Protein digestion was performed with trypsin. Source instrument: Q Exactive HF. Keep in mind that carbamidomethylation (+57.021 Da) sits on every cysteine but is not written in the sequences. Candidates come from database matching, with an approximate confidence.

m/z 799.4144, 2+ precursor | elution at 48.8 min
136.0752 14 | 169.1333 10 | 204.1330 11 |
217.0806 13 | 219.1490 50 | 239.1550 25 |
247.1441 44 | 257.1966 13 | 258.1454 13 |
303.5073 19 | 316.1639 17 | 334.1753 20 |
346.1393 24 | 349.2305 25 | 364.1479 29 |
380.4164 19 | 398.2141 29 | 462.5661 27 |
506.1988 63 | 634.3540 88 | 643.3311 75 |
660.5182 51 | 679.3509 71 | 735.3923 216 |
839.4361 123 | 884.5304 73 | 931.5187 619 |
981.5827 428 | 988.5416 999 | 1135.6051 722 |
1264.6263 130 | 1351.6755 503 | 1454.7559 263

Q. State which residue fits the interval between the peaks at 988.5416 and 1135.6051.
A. The spacing of 147.0635 matches phenylalanine (F), whose residue mass is 147.0684.

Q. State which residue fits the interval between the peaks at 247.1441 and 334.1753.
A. They sit 87.0312 apart, and that matches serine (S) (residue mass 87.0320).

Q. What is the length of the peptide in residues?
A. The peptide has 15 residues.

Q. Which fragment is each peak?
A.
634.3540: y6
735.3923: y7 +T
931.5187: y9 +PV
988.5416: y10 +G
1135.6051: y11 +F
1351.6755: y13 +SE
247.1441: b2 +VF
334.1753: b3 +S
316.1639: b3-18
219.1490: a2
217.0806: int. SE
346.1393: int. FSE-18
364.1479: int. FSE

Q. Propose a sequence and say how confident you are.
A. VFSEFGPVTSASITR
Est. probability: 99%

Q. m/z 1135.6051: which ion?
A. That peak, m/z 1135.6051, is y11: the last 11 residues (FGPVTSASITR), charge 1+.